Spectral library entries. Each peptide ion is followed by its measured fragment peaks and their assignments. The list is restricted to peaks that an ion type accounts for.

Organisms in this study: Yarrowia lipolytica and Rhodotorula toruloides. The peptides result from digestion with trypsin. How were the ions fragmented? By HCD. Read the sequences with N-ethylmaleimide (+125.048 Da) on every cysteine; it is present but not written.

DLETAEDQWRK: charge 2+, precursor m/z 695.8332
- 129.101:29 <y1-H2O>
- 147.111:14 <y1>
- 201.122:100 <a2>
- 213.086:7 <int. ET-H2O>
- 215.138:8 <int. LE-CO>
- 229.116:47 <b2>
- 231.096:6 <int. ET>
- 243.132:6 <int. LE>
- 303.213:6 <y2>
- 358.158:19 <b3>
- 441.196:14 <b4-H2O>
- 459.206:7 <b4>
- 466.727:8 <y7++>
- 489.292:10 <y3>
- 512.238:11 <b5-H2O>
- 517.255:26 <y8++>
- 530.244:7 <b5>
- 572.769:18 <y9-H2O++>
- 581.777:48 <y9++>
- 600.322:6 <y4-NH3>
- 617.351:35 <y4>
- 638.318:25 <y10++>
- 686.831:37 <prec-H2O++>
- 732.382:25 <y5>
- 861.418:49 <y6>
- 932.455:51 <y7>
- 1016.476:12 <y8-NH3>
- 1033.504:70 <y8>
- 1144.527:11 <y9-H2O>
- 1162.548:43 <y9>
Conf.: confident

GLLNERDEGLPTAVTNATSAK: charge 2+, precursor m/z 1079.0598
- 129.101:6 <y1-H2O>
- 130.085:4 <y1-NH3>
- 147.112:8 <y1>
- 218.149:9 <y2>
- 270.144:5 <int. PTA>
- 305.180:19 <y3>
- 341.218:5 <int. LLN>
- 369.214:4 <int. GLPT>
- 406.228:18 <y4>
- 477.265:15 <y5>
- 591.307:11 <y6>
- 674.844:6 <b13-H2O++>
- 683.379:3 <b6>
- 683.851:6 <b13++>
- 692.355:32 <y7>
- 733.386:6 <b14++>
- 774.903:5 <b15-H2O++>
- 783.918:5 <b15++>
- 791.425:11 <y8>
- 798.410:17 <b7>
- 815.923:12 <y16++>
- 840.931:4 <b16++>
- 862.457:8 <y9>
- 876.447:20 <b17++>
- 899.457:3 <a8>
- 927.450:19 <b8>
- 937.472:5 <y18++>
- 961.488:4 <b19-H2O++>
- 984.471:10 <b9>
- 994.008:6 <y19++>
- 996.994:6 <b20-H2O++>
- 1042.546:5 <y11-H2O>
- 1060.562:46 <y11>
- 1069.560:24 <a10>
- 1070.053:65 <prec-H2O++>
- 1097.557:100 <b10>
- 1194.595:4 <b11>
- 1230.674:15 <y13>
- 1295.659:14 <b12>
- 1338.693:7 <a13>
- 1359.709:8 <y14>
- 1366.691:24 <b13>
- 1437.772:12 <a14>
- 1465.765:46 <b14>
- 1566.814:13 <b15>
- 1680.849:13 <b16>
- 1751.893:9 <b17>
- 1852.936:6 <b18>
Conf.: confident